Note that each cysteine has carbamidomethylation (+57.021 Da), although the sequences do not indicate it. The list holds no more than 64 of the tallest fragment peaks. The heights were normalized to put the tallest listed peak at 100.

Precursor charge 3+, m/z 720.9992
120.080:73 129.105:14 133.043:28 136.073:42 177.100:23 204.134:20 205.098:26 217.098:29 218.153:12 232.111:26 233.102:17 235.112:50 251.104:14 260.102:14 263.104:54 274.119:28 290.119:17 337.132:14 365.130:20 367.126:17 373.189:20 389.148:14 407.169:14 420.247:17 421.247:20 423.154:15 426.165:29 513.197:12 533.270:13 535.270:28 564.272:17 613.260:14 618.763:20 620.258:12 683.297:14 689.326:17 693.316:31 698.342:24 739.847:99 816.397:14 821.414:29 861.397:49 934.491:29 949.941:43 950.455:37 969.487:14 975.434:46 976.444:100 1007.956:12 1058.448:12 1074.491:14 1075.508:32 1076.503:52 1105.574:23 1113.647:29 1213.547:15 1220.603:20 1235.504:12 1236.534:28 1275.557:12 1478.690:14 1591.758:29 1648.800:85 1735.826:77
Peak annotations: y2 +GK at 204.134, y5 +CTV at 564.272, y6 +E at 693.316, y7 +K at 821.414, y8 +L at 934.491, y10 +GN at 1105.574, y11 +D at 1220.603, y14 +GNS at 1478.690, y14^2 at 739.847, y15 +I at 1591.758, y16 +G at 1648.800, y17 +S at 1735.826, y18^2 +Y at 949.941, b2 +FD at 263.104, b3 +Y at 426.165, b4 +S at 513.197, b6 +GI at 683.297, b19^2 at 1007.956, y16-NH3^2 at 816.397, a2 at 235.112, internal YS at 251.104, internal DYSG at 423.154, immonium F at 120.080, immonium C(cam) at 133.043, immonium Y at 136.073
Putative peptide: FDYSGIGNSDGNLKECTVGK (prob. 99%)
Chemical formula: C91H141N25O34S | Monoisotopic mass: 2159.9793 Da | Mass error: -1.7 ppm | Share of listed intensity explained: 49% | Backbone bonds with an ion: 13 of 19 | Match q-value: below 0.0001 | Order not fixed by the main ion series: F1-D2, G7-S9, G11-N12, C16-V18

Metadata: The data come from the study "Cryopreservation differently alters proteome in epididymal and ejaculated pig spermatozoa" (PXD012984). The sample comes from Sus scrofa domesticus. The study compares the proteome of fresh and frozen-thawed boar spermatozoa taken from the cauda epididymis and from the ejaculate of the same boars, which differ in how well they survive freezing. Four sperm sources (fresh and frozen-thawed, epididymal and ejaculated) were quantified by SWATH with three technical replicates each. Conditions of this sample: material: spermatozoa. Protein digestion was performed with trypsin. Acquisition instrument: TripleTOF 5600.